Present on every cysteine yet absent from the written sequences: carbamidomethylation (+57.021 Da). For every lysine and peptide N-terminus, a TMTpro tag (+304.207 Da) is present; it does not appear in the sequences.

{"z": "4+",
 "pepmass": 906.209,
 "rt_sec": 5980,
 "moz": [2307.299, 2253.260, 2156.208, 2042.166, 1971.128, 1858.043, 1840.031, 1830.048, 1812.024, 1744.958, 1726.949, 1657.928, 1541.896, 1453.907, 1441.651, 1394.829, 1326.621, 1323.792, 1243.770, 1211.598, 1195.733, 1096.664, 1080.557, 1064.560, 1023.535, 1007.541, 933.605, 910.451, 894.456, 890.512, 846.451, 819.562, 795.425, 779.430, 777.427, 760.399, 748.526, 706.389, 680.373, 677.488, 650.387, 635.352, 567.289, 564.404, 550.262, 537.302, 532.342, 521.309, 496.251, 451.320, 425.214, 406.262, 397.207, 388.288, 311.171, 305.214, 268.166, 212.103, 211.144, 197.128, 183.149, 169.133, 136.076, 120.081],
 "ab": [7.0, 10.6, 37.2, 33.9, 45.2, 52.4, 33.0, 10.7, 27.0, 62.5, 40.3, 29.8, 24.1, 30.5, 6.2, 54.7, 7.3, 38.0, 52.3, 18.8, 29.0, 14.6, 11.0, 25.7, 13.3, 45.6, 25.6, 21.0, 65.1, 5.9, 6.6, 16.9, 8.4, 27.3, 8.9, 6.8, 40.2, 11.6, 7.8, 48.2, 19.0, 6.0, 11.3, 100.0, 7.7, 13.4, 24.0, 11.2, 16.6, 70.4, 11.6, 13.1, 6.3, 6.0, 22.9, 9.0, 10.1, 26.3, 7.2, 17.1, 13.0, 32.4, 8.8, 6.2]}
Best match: TMLEDLGM(+15.99)DDEGDDDPVPLPNVNAAILK
Confidence: secure
Molecular formula: C143[13C]14H255N33[15N]4O55S2
Theoretical neutral mass: 3620.8087 Da
Measured neutral mass: 3620.807 Da
Order taken from the database: E11-V17, P18-L19, P20-V22
Annotated peaks:
mz,ion
451.320,y1
564.404,y2
677.488,y3
748.526,y4
819.562,y5
933.605,y6
1243.770,y9
1453.907,y11
406.262,b1
537.302,b2
650.387,b3
779.430,b4
894.456,b5
1007.541,b6
1064.560,b7
1211.598,b8
1326.621,b9
1441.651,b10
169.133,internal-PV-CO
183.149,internal-PL-CO
197.128,internal-PV
211.144,internal-PL
212.103,internal-PN
311.171,internal-PNV
425.214,internal-PNVN
496.251,internal-PNVNA
521.309,internal-PLPNV
567.289,internal-PNVNAA
635.352,internal-PLPNVN
305.214,tag ion

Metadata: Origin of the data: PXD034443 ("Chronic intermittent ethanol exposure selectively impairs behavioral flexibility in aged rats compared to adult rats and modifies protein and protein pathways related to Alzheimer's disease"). Taxon: Rattus norvegicus. Recorded for this sample: material: hippocampus; time: aged (70 weeks old at start); tmt mix: ethanol gavage and water gavage rats; fraction: 20. The digesting enzyme was trypsin. The mass spectrometer was Q Exactive HF.